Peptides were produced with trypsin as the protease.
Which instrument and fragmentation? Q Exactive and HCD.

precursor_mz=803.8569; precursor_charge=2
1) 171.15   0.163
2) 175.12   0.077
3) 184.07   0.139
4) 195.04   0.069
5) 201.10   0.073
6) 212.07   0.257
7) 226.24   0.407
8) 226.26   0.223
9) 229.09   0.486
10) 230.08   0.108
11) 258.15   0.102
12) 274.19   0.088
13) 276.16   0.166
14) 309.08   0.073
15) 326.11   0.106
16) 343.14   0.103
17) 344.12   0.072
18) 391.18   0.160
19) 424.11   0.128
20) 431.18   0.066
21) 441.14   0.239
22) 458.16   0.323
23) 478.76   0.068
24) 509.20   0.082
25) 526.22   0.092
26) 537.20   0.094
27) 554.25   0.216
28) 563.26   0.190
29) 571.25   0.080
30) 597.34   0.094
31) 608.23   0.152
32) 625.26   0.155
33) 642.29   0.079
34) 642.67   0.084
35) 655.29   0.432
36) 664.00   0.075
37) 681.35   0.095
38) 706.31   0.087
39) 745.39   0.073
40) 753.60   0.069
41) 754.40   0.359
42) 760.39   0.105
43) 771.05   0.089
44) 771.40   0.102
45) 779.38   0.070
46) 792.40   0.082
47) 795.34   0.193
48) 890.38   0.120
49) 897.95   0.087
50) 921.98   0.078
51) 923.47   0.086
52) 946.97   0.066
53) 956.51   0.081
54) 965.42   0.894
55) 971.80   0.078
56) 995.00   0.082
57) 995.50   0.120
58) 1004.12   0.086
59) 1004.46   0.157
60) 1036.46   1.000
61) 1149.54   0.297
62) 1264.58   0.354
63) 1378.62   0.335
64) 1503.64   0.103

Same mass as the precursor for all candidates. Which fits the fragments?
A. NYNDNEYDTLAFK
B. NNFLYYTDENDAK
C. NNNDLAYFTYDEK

C
Series b and y, matched ions: 0 for A, 2 for B and 14 for C.

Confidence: confident
Ion assignments: a2 (201.10), b2-NH3 (212.07), b2 (229.09), ND internal (230.08), y2-H2O (258.15), y2 (276.16), b3-NH3 (326.11), b3 (343.14), NND internal (344.12), y3 (391.18), b4-NH3 (441.14), b4 (458.16), y4 (554.25), b5 (571.25), b6-NH3 (625.26), b6 (642.29), y5 (655.29), parent-NH3++ (795.34), y7 (965.42), y8 (1036.46), y9 (1149.54), y10 (1264.58), y11 (1378.62)